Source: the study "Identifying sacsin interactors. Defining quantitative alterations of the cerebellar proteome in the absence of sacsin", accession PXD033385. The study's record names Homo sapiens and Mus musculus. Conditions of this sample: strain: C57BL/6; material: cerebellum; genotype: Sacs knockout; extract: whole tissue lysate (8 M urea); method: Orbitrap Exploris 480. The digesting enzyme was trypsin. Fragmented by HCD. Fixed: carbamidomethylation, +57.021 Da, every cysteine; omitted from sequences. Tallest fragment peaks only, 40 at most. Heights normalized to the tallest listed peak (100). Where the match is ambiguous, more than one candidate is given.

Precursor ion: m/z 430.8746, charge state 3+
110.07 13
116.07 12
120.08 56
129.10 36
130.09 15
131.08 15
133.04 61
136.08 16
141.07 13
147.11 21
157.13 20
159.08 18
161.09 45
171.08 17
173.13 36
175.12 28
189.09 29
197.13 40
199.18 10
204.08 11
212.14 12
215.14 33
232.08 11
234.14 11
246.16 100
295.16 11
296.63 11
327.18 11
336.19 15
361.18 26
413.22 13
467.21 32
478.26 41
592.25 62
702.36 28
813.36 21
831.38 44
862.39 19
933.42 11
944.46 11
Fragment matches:
immonium C(cam)	133.04
a(2)	161.09
b(2)-H2O	171.08
y(1)	175.12
b(2)	189.09
y(2)	246.16
y(5)(2+)	296.63
y(3)	361.18
y(5)	592.25
y(8)-H2O	813.36
y(8)	831.38
y(9)	944.46
Rank 1: TSASIGS[-18.0106]LCADAR
Certainty: good, 85%
Chemical formula: C51H87N17O20S
Calculated monoisotopic mass: 1289.6034 Da
Precursor error: -1.1 ppm
Intensity explained: 44%
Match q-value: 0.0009
Order not fixed by the main ion series: T1-S2, A3-S4, G6-L8, C9-A10